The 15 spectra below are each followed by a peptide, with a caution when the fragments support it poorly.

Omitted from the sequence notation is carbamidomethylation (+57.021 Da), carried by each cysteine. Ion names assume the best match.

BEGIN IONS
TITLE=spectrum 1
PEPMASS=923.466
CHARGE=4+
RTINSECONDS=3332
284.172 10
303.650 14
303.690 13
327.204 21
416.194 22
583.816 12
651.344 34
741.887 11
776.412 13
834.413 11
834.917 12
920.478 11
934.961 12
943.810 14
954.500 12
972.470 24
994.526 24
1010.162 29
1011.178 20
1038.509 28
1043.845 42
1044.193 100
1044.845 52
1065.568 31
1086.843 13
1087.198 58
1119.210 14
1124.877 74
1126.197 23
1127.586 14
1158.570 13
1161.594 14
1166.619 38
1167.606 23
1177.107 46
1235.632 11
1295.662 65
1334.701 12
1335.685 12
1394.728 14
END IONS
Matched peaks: -
Candidate peptides: no confident match
Precursor neutral mass: 3689.835 Da

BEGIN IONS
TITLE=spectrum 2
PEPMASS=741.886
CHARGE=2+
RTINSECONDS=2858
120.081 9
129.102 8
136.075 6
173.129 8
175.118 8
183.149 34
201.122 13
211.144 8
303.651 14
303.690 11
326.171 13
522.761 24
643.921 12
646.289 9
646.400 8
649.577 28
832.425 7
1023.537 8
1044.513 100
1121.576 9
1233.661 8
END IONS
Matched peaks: 1044.513 [y9]; 183.149 [int. LP-CO]; 522.761 [y9 2+]; 201.122 [a2]; 326.171 [b3]; 211.144 [int. LP]; 175.118 [y1]; 832.425 [y7]
Candidate peptides: {"DLPLPDNMEIVAR": "weak", "DIPLPDNMEIVAR": "weak"}
Leucine and isoleucine cannot be told apart here.
Precursor neutral mass: 1481.757 Da

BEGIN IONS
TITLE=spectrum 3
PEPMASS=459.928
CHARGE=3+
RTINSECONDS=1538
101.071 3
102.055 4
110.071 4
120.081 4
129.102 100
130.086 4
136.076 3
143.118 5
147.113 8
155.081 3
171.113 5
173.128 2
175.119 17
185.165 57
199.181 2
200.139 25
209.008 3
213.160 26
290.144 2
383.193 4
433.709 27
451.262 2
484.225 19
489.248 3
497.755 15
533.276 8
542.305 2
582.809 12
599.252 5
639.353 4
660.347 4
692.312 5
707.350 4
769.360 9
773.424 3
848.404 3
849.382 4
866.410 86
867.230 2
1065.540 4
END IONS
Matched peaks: -
Candidate peptides: not identified
Precursor neutral mass: 1376.762 Da

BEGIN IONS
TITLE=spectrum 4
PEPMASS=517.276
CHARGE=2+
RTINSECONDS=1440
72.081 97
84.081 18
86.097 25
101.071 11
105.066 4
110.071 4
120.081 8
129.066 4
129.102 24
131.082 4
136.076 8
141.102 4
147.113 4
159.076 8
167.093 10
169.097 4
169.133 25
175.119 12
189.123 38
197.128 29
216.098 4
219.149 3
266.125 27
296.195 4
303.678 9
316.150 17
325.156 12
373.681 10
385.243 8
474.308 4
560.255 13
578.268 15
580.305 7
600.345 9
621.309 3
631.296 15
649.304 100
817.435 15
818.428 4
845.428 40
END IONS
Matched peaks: -
Candidate peptides: no confident match
Precursor neutral mass: 1032.537 Da

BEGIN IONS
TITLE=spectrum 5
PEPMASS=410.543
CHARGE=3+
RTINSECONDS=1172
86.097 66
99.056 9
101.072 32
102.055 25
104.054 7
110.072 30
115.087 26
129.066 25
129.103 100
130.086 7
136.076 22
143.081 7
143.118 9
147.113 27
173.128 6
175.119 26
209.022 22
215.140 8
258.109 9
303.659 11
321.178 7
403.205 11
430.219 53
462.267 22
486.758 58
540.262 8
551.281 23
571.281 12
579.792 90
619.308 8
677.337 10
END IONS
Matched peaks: 579.792 [y10 2+]; 86.097 [immonium L/I]; 486.758 [y8 2+]; 430.219 [y7 2+]; 101.072 [a2]; 110.072 [immonium H]; 175.119 [y1]; 129.066 [b2]; 102.055 [immonium E]; 551.281 [y9 2+]; 136.076 [immonium Y]; 571.281 [y10-NH3 2+]; 403.205 [y4]; 258.109 [b3]; 540.262 [y5]
Candidate peptides: {"AGEIYRHNGGR": "very strong"}
PTMs: none
Precursor neutral mass: 1228.607 Da
Order taken from the database: Y5-R6, N8-G10

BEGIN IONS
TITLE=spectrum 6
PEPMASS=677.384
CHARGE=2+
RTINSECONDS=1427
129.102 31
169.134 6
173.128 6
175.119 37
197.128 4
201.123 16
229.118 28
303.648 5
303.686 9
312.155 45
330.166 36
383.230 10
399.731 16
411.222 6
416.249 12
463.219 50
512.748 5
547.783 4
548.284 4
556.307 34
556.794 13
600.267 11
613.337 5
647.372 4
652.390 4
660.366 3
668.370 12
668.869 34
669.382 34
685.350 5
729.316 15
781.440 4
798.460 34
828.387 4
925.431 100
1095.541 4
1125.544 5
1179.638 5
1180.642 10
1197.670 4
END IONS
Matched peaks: 175.119 [y1]; 556.307 [b5]; 668.869 [p-NH3 2+]; 798.460 [y6]; 399.731 [y6 2+]; 556.794 [y9 2+]; 668.370 [p-H2O 2+]; 613.337 [y10 2+]; 685.350 [b6]; 1179.638 [b10]; 652.390 [y5-NH3]; 548.284 [y9-NH3 2+]; 781.440 [y6-NH3]; 1095.541 [y9-NH3]; 547.783 [y9-H2O 2+]
Candidate peptides: {"KIQADEPQLRR": "strong"}
PTMs: none
Precursor neutral mass: 1352.753 Da
Order taken from the database: Q3-D5, P7-R10

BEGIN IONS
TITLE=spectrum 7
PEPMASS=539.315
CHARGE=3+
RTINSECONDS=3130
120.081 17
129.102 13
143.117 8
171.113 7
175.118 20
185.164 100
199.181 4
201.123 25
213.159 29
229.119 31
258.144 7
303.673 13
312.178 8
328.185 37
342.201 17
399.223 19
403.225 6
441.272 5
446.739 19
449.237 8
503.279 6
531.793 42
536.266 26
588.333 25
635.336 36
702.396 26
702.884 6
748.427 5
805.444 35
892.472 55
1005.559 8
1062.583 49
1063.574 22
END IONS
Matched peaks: 185.164 [a2]; 328.185 [int. DVI]; 213.159 [b2]; 702.396 [y13 2+]; 536.266 [y4]; 1063.574 [y9]; 175.118 [y1]; 449.237 [y3]; 312.178 [y2]; 258.144 [int. GLS]; 748.427 [y6]
Candidate peptides: {"VIGLLGLSDVISHHR": "strong", "VIGVLGLSDIISHHR": "very weak"}
More than one sequence is compatible with the scan.
PTMs: none
Precursor neutral mass: 1614.923 Da
Order taken from the database: V1-I2, G3-G6, L7-D9, V10-I11

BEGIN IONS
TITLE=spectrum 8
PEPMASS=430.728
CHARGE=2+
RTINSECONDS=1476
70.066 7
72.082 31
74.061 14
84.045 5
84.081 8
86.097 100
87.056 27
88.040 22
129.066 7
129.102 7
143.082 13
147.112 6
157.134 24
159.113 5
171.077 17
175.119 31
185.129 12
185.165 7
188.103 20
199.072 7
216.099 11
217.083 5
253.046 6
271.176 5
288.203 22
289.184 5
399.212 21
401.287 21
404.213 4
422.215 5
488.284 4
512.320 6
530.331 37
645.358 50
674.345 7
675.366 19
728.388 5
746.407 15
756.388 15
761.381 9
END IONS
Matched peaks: 86.097 [immonium L/I]; 645.358 [y5]; 530.331 [y4]; 175.119 [y1]; 87.056 [a1]; 88.040 [immonium D]; 288.203 [y2]; 401.287 [y3]; 188.103 [a2]; 746.407 [y6]; 74.061 [immonium T]; 216.099 [b2]; 199.072 [b2-NH3]; 512.320 [y4-H2O]; 271.176 [y2-NH3]; 84.045 [immonium E-H2O]; 217.083 [int. TD]; 422.215 [p-NH3 2+]; 728.388 [y6-H2O]
Candidate peptides: {"NTDEILR": "strong"}
PTMs: none
Precursor neutral mass: 859.441 Da
Order taken from the database: none

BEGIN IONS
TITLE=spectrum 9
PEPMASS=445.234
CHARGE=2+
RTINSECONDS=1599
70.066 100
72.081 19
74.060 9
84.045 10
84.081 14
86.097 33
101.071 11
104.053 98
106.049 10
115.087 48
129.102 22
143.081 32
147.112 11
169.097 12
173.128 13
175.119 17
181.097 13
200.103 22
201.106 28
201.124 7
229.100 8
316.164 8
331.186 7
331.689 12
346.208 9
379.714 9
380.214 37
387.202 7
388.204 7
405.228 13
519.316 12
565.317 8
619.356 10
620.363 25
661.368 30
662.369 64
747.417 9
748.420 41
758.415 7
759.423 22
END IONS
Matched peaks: -
Candidate peptides: no peptide assigned
Precursor neutral mass: 888.453 Da

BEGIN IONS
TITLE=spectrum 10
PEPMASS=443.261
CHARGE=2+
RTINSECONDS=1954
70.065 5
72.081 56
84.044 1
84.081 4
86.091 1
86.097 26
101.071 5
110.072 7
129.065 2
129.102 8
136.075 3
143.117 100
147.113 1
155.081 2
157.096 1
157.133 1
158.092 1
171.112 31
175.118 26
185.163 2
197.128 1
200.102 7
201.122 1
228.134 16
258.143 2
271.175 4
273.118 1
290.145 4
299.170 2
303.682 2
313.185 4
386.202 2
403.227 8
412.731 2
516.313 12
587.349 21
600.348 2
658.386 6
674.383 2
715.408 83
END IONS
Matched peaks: 143.117 [a2]; 715.408 [y6]; 72.081 [immonium V]; 171.112 [b2]; 86.097 [immonium L/I]; 175.118 [y1]; 587.349 [y5]; 516.313 [y4]; 403.227 [y3]; 200.102 [int. AQ]; 101.071 [immonium Q]; 271.175 [a3]; 290.145 [y2]; 313.185 [int. QAL]; 299.170 [b3]; 386.202 [y3-NH3]; 273.118 [y2-NH3]; 158.092 [y1-NH3]; 84.044 [immonium Q-NH3]
Candidate peptides: {"VAQALLDR": "moderate", "VAQAIVER": "very weak"}
More than one sequence is compatible with the scan.
Precursor neutral mass: 884.507 Da

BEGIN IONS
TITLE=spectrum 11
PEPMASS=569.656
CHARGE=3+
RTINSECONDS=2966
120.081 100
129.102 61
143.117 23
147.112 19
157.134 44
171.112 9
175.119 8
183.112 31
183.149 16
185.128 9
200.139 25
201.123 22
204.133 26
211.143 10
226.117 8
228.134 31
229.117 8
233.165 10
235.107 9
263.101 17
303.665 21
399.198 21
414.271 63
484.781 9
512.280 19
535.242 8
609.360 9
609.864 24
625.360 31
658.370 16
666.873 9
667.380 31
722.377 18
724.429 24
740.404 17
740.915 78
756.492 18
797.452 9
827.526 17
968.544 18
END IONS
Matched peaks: -
Candidate peptides: no confident match
Precursor neutral mass: 1705.946 Da

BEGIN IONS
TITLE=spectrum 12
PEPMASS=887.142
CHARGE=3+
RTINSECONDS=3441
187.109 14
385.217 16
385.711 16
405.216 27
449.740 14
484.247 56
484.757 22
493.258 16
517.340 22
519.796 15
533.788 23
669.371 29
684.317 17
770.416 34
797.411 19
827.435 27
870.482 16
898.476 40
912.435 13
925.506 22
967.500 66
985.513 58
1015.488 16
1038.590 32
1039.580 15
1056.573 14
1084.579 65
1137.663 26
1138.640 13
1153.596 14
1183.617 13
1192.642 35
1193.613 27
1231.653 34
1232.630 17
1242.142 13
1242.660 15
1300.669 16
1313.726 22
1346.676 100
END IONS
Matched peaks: 1192.642 [b12]; 1242.660 [b24 2+]; 1039.580 [y18 2+]
Candidate peptides: {"GSGGPQPVWLRGFVDALVARGHPER with an M+1 precursor": "very weak"}
Precursor neutral mass: 2658.404 Da (M+1 peak)

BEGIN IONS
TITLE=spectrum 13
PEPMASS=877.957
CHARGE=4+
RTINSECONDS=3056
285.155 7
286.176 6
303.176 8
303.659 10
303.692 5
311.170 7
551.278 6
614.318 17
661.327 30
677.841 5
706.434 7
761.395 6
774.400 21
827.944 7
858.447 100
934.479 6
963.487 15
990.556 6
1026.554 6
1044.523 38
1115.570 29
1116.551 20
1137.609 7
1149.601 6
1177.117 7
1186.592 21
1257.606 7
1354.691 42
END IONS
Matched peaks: -
Candidate peptides: not identified
Precursor neutral mass: 3507.799 Da

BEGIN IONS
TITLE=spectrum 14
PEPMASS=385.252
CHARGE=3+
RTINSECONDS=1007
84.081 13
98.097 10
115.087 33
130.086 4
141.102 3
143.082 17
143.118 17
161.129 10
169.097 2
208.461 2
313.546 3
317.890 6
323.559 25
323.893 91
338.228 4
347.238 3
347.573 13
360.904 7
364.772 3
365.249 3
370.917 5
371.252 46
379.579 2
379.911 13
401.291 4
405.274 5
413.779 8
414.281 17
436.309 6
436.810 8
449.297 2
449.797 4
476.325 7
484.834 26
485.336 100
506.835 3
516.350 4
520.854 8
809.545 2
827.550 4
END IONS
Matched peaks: -
Candidate peptides: unknown
Precursor neutral mass: 1152.734 Da

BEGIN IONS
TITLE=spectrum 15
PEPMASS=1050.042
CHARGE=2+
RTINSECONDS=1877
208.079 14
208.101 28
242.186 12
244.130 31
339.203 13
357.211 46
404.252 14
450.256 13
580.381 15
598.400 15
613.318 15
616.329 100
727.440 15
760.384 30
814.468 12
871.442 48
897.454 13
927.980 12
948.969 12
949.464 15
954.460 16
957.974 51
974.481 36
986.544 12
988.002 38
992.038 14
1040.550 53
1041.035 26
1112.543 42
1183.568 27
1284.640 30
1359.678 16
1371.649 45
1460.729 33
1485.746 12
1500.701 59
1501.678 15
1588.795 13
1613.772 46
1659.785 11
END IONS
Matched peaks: -
Candidate peptides: no peptide assigned
Precursor neutral mass: 2098.069 Da
A peptide near this m/z would explain some peaks: LAPSAAQTGTQVTEQPDGSLK (2+), giving 404.252 [y4]; 616.329 [y6]; 974.481 [y9]; 1359.678 [y13]; 1460.729 [y14]

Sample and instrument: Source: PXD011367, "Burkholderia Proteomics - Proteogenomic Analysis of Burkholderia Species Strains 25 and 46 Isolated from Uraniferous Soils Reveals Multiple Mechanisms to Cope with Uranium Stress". organism=Burkholderia sp. H5.7(2011). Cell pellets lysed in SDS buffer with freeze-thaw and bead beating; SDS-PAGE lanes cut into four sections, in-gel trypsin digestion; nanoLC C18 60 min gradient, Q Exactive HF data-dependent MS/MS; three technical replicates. The sample: strain: SRS-46; genome: SAMN08567954; material: cells; treatment: uranyl nitrate; dose: 1000 µM uranium; time: 1 day; medium: 4 M medium with 0.04% yeast extract. The proteins had been digested by trypsin.